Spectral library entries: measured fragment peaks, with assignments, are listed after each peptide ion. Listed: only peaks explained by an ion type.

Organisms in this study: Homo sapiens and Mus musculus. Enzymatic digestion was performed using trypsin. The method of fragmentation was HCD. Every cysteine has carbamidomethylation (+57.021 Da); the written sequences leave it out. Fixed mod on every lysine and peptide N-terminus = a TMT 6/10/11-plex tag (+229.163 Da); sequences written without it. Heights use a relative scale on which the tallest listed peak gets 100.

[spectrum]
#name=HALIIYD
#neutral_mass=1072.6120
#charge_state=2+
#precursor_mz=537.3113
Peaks
110.071 2 (Imm-H)
134.044 1 (y1)
136.075 58 (Imm-Y)
199.180 3 (int. LI-CO)
227.174 2 (int. LI)
230.169 10 (intact tag)
249.159 10 (int. IY-CO)
277.154 3 (int. IY)
297.107 21 (y2)
332.720 6 (b4(2+))
339.234 2 (a1)
367.228 13 (b1)
410.270 3 (a2)
438.265 41 (b2)
523.354 5 (a3)
551.350 100 (b3)
636.438 10 (a4)
664.434 73 (b4)
749.525 2 (a5)
777.517 13 (b5)
Confidence in the match: 0.99

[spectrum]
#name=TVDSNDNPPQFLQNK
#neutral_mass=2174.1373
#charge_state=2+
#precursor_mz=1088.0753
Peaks
230.169 100 (intact tag)
303.223 14 (a1)
323.170 13 (int. PPQ)
331.217 39 (b1)
376.275 32 (y1)
402.291 9 (a2)
430.286 20 (b2)
470.239 14 (int. PPQF)
490.318 35 (y2)
545.313 77 (b3)
583.323 10 (int. PPQFL)
600.364 7 (y3-H2O)
600.848 10 (y8(2+))
601.349 14 (y3-NH3)
614.326 5 (b4-H2O)
618.375 34 (y3)
632.342 19 (b4)
711.377 9 (int. PPQFLQ)
728.383 6 (b5-H2O)
731.459 22 (y4)
746.386 16 (b5)
861.412 82 (b6)
878.524 25 (y5)
947.455 16 (a7)
958.429 19 (b7-NH3)
975.455 64 (b7)
989.566 7 (y6-NH3)
1006.583 7 (y6)
1072.512 7 (b8)
1079.553 7 (precursor-NH3(2+))
1103.634 27 (y7)
1183.666 13 (y8-NH3)
1200.687 73 (y8)
1314.731 12 (y9)
Confidence in the match: 0.99

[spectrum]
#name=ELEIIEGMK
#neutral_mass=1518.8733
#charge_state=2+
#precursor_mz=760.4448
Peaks
215.139 3 (int. LE-CO)
230.170 95 (intact tag)
243.134 5 (int. LE)
331.218 25 (a1)
359.213 67 (b1)
376.276 54 (y1)
444.303 9 (a2)
472.296 35 (b2)
507.314 15 (y2)
564.336 59 (y3)
573.345 17 (a3)
601.339 100 (b3)
675.375 5 (y4-H2O)
686.425 11 (a4)
693.378 44 (y4)
714.421 61 (b4)
751.433 15 (precursor-H2O(2+))
799.510 6 (a5)
806.461 45 (y5)
827.506 40 (b5)
919.543 25 (y6)
956.545 38 (b6)
1013.571 22 (b7)
1048.586 20 (y7)
1144.617 7 (b8)
1161.664 22 (y8)
Confidence in the match: 0.99

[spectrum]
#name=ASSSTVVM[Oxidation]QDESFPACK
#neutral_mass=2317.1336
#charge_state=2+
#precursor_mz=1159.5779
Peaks
169.096 5 (int. PA)
230.169 70 (intact tag)
273.212 11 (a1)
301.206 18 (b1)
360.239 5 (a2)
376.274 23 (y1)
388.238 14 (b2)
447.275 6 (a3)
475.267 11 (b3)
534.309 9 (a4)
536.305 28 (y2)
562.302 13 (b4)
607.340 6 (y3)
635.359 10 (a5)
645.340 13 (b5-H2O)
663.351 43 (b5)
704.395 100 (y4)
734.422 21 (a6)
744.409 17 (b6-H2O)
762.417 49 (b6)
833.490 16 (a7)
851.460 17 (y5)
861.486 40 (b7)
938.496 15 (y6)
944.527 9 (b8-CH4SO)
1067.540 18 (y7)
1072.585 5 (b9-CH4SO)
1127.571 21 (precursor-CH4SO(2+))
1182.562 9 (y8)
1187.605 7 (b10-CH4SO)
1316.640 5 (b11-CH4SO)
1492.727 12 (y11-CH4SO)
Confidence in the match: 0.99